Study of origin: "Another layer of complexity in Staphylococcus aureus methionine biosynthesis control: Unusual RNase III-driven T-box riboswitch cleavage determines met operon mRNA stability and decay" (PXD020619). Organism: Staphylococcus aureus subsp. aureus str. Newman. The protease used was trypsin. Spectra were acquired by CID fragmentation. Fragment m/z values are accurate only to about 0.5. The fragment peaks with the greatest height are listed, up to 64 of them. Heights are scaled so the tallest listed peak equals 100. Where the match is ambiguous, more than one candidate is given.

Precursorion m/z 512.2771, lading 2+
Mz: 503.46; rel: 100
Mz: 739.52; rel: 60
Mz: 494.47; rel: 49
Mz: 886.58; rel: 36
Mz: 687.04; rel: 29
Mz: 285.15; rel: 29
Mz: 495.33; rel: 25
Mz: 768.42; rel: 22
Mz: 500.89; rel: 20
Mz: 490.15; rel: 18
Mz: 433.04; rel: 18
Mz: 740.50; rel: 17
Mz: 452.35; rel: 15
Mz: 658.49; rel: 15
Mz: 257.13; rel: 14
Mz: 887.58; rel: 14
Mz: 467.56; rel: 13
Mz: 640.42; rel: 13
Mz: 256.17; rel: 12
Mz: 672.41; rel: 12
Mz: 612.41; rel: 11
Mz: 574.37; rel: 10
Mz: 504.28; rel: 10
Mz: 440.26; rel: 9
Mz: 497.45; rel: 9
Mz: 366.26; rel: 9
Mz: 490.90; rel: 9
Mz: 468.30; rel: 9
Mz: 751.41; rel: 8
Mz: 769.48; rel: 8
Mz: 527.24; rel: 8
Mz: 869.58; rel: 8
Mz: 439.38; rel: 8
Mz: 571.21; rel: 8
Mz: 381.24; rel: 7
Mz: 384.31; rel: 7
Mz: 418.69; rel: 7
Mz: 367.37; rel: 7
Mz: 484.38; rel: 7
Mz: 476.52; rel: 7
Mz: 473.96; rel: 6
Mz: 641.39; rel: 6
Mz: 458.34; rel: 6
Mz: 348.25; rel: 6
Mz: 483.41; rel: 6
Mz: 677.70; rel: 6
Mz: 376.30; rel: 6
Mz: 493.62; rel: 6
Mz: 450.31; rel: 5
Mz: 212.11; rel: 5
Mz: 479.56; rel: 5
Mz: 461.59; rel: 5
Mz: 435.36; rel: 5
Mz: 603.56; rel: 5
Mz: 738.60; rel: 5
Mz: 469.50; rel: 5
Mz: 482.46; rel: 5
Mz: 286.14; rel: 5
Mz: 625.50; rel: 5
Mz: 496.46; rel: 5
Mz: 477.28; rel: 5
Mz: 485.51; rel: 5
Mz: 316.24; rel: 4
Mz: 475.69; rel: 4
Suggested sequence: HFNQIQTK[Label:13C(6)15N(2)], probability 99%
Modifications: a heavy SILAC label on K8; Chemical formula: C39[13C]6H70N12[15N]2O13; Monoisotopic mass: 1022.5389 Da; Bonds covered: 6 of 7; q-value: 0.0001; Protein match: D-lactate dehydrogenase (NWMN_2459, A0A0H3KAJ0); Taxon: Staphylococcus aureus; Measured neutral mass: 1022.540 Da
Marked peaks: {"y(2)": 256.17, "a(2)": 257.13, "b(2)": 285.15, "y(3)-H2O": 366.26, "b(3)-H2O": 381.24, "y(3)": 384.31, "y(4)": 497.45, "precursor-H2O²⁺": 503.46, "b(4)": 527.24, "a(5)": 612.41, "y(5)": 625.50, "b(5)": 640.42, "b(5) M+1": 641.39, "y(6)": 739.52, "y(6) M+1": 740.50, "b(6)-NH3": 751.41, "b(6)": 768.42, "b(6) M+1": 769.48, "y(7)": 886.58, "y(7) M+1": 887.58}